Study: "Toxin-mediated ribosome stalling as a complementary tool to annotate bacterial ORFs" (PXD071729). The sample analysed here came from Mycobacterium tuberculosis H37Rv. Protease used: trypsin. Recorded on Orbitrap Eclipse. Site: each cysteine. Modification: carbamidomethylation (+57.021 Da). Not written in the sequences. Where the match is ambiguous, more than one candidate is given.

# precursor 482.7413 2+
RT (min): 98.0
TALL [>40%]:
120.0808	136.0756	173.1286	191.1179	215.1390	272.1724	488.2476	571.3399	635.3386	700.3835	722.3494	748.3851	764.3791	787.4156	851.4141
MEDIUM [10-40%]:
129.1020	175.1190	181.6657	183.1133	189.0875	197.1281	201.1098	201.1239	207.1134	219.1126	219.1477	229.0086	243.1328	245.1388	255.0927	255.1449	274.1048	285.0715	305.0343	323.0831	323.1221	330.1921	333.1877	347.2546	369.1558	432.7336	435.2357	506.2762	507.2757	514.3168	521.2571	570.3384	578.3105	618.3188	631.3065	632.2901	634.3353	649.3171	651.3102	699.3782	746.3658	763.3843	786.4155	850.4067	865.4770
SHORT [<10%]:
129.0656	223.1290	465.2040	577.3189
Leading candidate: EIAYSEPR - 99%
PTMs: none
Calculated monoisotopic mass: 963.4662 Da
Error: +2.0 ppm
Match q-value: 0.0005
Protein: Mce-family protein Mce1D (mce1D, O07416)
Species: Mycobacterium tuberculosis
Neutral mass: 963.468 Da
Assigned peaks: y1 = 175.1190; y2 = 272.1724; y4 = 488.2476; y5 = 651.3102; y6 = 722.3494; b2 = 243.1328; y2-NH3 = 255.1449; a2 = 215.1390; imm(Y) = 136.0756
Looks chimeric with: ISEGAAM[Oxidation]IR, charge 2, m/z 482.25; its peaks: b2 = 201.1239; y3 = 435.2357; y4 = 506.2762; y6 = 634.3353; y8 = 850.4067